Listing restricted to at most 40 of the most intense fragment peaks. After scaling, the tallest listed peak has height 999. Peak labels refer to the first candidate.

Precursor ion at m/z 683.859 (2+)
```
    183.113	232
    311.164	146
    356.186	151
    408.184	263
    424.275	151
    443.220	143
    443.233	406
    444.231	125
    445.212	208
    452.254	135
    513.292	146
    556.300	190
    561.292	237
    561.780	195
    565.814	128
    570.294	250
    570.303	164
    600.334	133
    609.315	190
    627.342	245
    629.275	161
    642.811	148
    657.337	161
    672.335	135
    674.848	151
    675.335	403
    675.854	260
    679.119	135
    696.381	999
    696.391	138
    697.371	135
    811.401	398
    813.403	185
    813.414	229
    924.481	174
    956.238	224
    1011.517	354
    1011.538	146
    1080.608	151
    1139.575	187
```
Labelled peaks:
696.38  y6
811.40  y7 +D
924.48  y8 +L
1011.52  y9 +S
1139.58  y10 +Q
570.29  y10++
356.19  b3 +NLQ
443.22  b4 +S
556.30  b5 +L
561.29  y10-H2O++
561.78  y10-NH3++
674.85  precursor-H2O++
675.34  precursor-NH3++
First choice: NLQSLDPSHRIS (prob. 0.90)
Elemental formula: C57H95N19O20 | Share of listed intensity explained: 44% | Species: Mus musculus

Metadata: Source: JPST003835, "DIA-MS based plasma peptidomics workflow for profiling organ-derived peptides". The specimen is from Mus musculus. Experimental condition: material: hippocampus; extract: endogenous peptide extract. Digestion: none; peptides measured without protease treatment. The mass spectrometer used for acquisition was timsTOF HT.